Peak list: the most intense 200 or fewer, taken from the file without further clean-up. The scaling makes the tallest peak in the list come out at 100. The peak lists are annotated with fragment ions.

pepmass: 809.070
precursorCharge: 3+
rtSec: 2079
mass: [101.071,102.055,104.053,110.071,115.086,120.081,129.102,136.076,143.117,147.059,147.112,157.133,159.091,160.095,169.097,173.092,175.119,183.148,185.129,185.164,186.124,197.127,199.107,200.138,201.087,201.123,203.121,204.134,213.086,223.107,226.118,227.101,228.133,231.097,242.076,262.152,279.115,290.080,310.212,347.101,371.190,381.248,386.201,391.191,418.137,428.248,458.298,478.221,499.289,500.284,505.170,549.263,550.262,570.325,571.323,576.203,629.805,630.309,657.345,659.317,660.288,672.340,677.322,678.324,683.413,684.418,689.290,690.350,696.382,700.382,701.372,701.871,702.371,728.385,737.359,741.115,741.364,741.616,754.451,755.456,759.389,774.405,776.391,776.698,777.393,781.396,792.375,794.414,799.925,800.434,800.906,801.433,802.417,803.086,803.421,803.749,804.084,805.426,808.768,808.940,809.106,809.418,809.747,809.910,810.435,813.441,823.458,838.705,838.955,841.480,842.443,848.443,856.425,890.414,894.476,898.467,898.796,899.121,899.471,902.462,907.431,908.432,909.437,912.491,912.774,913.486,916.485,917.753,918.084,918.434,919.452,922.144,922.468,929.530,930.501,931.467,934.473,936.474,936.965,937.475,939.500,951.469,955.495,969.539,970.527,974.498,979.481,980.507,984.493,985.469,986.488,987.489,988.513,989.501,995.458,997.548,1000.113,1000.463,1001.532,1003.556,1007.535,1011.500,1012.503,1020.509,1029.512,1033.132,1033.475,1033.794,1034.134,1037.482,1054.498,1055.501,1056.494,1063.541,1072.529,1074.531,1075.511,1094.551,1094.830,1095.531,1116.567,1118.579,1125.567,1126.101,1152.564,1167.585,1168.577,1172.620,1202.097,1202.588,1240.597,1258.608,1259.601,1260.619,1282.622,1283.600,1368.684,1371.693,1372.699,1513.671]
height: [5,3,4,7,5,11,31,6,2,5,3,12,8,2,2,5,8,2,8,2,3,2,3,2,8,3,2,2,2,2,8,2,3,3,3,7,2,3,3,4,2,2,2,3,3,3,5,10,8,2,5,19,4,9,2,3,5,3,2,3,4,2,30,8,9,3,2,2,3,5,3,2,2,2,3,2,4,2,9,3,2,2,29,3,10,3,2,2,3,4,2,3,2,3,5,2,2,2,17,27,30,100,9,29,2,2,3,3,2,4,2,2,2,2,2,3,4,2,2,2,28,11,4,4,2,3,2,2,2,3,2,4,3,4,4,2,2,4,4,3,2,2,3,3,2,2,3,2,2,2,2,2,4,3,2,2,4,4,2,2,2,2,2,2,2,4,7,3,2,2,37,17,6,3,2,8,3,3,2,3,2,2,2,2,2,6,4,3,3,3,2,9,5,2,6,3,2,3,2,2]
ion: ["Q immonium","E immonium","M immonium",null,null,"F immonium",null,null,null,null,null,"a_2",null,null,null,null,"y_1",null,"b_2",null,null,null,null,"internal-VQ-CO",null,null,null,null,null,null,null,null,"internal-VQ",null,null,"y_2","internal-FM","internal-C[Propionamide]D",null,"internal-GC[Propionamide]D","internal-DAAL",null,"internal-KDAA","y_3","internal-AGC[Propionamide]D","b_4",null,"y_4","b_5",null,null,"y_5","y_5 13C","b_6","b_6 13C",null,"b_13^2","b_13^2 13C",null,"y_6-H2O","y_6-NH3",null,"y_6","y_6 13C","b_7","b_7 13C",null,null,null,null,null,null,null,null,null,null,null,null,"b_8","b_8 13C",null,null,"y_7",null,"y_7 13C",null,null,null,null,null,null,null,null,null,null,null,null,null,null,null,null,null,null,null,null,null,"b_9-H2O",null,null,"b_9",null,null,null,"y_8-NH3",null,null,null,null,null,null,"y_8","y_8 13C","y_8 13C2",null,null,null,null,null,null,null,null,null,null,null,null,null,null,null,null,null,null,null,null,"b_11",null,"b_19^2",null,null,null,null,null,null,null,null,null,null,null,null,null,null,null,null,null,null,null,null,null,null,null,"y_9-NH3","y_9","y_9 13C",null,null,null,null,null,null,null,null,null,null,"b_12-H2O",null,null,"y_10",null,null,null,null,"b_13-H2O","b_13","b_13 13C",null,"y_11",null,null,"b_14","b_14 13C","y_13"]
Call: ALKDAALASAGC[Propionamide]DIFMVQASESR (confidence 0.90)
PTMs: propionamide on C12
Chemical formula: C102H169N29O35S2
Calculated monoisotopic mass: 2424.1777 Da
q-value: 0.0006
Protein: Histidine--tRNA ligase (Amuc_1397, B2UKU8)
Location: 321-343
Taxon: Akkermansia muciniphila
Observed mass: 2424.188 Da
Order taken from the database: A1-L2, K3-D4

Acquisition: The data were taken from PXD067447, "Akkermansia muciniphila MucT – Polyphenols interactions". The sample analysed here came from Akkermansia muciniphila ATCC BAA-835. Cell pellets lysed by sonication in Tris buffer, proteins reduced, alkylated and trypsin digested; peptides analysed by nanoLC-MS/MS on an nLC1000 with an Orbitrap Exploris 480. Experimental condition: strain: MucT (ATCC BAA-835); material: cells; medium: basal medium; treatment: vehicle control; time: 21 h. Digestion: trypsin. Instrument and fragmentation method: Orbitrap Exploris 480, HCD.